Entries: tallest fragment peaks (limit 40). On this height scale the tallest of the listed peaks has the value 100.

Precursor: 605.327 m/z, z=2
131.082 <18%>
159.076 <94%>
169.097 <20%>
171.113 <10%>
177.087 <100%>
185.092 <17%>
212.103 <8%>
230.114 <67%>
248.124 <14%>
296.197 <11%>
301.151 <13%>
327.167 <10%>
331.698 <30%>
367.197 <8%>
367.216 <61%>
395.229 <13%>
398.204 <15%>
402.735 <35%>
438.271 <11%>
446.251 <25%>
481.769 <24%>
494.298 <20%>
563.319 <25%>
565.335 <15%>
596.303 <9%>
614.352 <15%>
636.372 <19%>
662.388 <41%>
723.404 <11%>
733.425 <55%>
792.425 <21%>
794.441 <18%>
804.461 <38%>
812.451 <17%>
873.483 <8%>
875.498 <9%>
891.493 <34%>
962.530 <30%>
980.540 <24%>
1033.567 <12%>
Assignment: SAAPAPTPVVAASA
Assignment confidence: 99%
Mods: none
Calculated monoisotopic mass: 1208.6401 Da
Intensity explained: 65%
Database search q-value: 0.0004
Protein match: Uncharacterized protein (LOC112275815, A9SVQ5)
Taxon: Physcomitrium patens
Precursor neutral mass: 1208.639 Da
Residues whose order the peaks leave open: S1-A2, P6-T7, P8-V9, S13-A14
Peak annotations:
177.087,y2
159.076,b2
230.114,b3
891.493,b10
962.530,b11
563.319,internal PAPTPV
980.540,y11
792.425,b9
169.097,internal AP
494.298,internal PTPVV
794.441,y9-H2O
131.082,a2
812.451,y9
614.352,y7
565.335,internal PTPVVA
398.204,b5
248.124,y3
301.151,y4-H2O
395.229,internal PTPV
1033.567,b12
296.197,internal PVV
438.271,internal PVVAA
171.113,internal VA
327.167,b4
596.303,b7
873.483,b10-H2O
367.197,internal PAPT
212.103,b3-H2O

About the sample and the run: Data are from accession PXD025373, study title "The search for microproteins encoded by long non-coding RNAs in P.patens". In terms of species, the sample is from Physcomitrium patens. Peptidomic mass spectrometry of the moss Physcomitrella patens was used to validate translation of small open reading frames predicted in long non-coding RNAs. Sample details: material: gametophore; extract: endogenous peptides. The analysis was done without digesting the sample with a protease. Tandem mass spectra were obtained on Q Exactive HF by means of HCD fragmentation.